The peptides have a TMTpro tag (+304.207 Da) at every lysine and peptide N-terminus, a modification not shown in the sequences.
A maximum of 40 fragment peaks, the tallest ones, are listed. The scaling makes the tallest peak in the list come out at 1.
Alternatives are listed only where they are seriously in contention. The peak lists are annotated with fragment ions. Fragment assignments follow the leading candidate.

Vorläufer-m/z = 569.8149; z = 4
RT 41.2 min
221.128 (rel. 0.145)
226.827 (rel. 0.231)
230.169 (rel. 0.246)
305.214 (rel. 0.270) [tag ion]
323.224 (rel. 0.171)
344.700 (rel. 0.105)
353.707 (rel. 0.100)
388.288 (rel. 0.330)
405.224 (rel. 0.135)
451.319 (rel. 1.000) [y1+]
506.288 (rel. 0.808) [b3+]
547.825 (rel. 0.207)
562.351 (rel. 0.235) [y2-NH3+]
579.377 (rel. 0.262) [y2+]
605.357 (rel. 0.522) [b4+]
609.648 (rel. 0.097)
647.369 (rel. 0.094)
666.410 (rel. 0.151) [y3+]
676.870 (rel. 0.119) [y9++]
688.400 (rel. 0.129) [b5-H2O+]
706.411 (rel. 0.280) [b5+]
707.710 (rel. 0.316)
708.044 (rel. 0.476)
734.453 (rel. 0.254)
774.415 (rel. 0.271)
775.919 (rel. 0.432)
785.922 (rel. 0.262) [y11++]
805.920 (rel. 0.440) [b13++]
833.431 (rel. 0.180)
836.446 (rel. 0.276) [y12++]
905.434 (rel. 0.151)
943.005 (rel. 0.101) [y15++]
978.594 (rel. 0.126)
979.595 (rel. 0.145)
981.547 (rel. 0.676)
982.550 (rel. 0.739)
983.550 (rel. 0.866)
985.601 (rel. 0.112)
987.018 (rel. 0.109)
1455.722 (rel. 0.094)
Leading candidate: SGGVTFAARPQD(-h2o)HSQK
Conf.: moderate
Measured neutral mass: 2275.230 Da

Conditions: Proteolysis was carried out with trypsin. Measured on Orbitrap Fusion Lumos.